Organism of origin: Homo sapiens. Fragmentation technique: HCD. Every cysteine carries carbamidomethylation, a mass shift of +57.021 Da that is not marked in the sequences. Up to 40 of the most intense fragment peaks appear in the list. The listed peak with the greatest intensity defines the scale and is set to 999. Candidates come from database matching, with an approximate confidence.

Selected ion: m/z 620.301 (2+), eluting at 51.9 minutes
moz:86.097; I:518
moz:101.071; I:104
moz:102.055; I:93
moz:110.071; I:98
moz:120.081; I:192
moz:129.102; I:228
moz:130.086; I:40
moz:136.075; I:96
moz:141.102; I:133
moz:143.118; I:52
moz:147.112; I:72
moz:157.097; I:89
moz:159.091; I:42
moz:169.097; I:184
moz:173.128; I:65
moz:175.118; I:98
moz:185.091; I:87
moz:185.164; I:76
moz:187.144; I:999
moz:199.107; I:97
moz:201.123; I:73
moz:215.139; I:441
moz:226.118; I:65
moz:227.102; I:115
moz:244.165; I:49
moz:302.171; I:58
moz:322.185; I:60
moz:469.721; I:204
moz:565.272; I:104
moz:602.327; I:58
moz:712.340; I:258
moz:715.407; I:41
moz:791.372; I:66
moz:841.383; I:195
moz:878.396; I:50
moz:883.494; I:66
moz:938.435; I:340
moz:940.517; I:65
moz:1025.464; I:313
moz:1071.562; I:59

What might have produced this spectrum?
TLSPEFNERF (prob. 99%)

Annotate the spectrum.
86.097 (Imm-L/I), 102.055 (Imm-E), 120.081 (Imm-F), 157.097 (internal SP-CO), 173.128 (internal LS-CO), 185.091 (internal SP), 187.144 (a2), 199.107 (internal PE-CO), 201.123 (internal LS), 215.139 (b2), 227.102 (internal PE), 302.171 (b3), 322.185 (y2), 469.721 (y7++), 565.272 (y4), 712.340 (y5), 841.383 (y6), 938.435 (y7), 1025.464 (y8)